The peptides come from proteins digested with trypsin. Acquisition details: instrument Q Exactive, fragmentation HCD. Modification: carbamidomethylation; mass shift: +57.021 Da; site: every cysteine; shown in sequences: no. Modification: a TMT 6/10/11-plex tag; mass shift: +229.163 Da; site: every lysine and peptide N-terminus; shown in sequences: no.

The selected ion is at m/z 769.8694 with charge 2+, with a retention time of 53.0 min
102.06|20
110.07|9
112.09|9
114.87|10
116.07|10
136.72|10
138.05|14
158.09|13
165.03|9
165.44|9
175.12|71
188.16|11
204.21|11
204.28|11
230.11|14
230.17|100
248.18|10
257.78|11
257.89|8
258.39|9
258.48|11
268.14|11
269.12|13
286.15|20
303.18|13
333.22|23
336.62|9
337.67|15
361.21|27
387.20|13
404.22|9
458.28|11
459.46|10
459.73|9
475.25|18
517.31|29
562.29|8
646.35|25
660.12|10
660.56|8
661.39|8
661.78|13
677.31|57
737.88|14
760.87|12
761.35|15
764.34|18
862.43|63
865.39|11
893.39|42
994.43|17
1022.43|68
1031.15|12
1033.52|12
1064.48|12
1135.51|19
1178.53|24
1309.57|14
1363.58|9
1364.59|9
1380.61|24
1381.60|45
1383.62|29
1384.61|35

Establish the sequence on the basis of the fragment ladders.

The precursor, m/z 769.8694 with charge state 2+, has neutral mass 1537.724 Da.

y ions read from the C-terminal end; the starting point is water plus a proton (19.018):
y1 175.12: +156.10 = R
y2 303.18: +128.06 = Q
y3 404.22: +101.04 = T
y4 517.31: +113.09 = L/I
y5 646.35: +129.04 = E
y7 862.43: +216.08 = a gap that could be D + T, or E + S
y9 1064.48: +202.05 = a gap that could be D + S
y10 1178.53: +114.05 = N
Step from the last y ion to MH+: 360.20 = M with the terminal +229.16

b ladder, read from the N-terminal end, beginning with a proton (1.007):
b1 361.21: +360.20 = M with the terminal +229.16
b2 475.25: +114.04 = N
b3 562.29: +87.04 = S
b4 677.31: +115.02 = D
b5 764.34: +87.03 = S
b6 893.39: +129.05 = E
b7 1022.43: +129.04 = E
b8 1135.51: +113.08 = L/I
Mass difference, last b ion to MH+ minus H2O: 385.21 = an unassigned stretch

The peptide comes out as MNSDSEELTQR, calculated mass 1537.725 Da. The masses do not tell L from I, so that choice is not read from the ladders.

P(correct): 0.99
Fragment matches:
230.17 tag ion
175.12 y1
1022.43 b7
862.43 y7
677.31 b4
893.39 b6
517.31 y4
361.21 b1
646.35 y5
1178.53 y10
333.22 a1
286.15 y2-17
102.06 Imm-E
1135.51 b8
475.25 b2
764.34 b5
994.43 a7
761.35 precursor-17^2
230.11 int TQ
158.09 y1-17
387.20 y3-17
303.18 y2
760.87 precursor-18^2
1064.48 y9
865.39 a6
404.22 y3
112.09 Imm-R-17
562.29 b3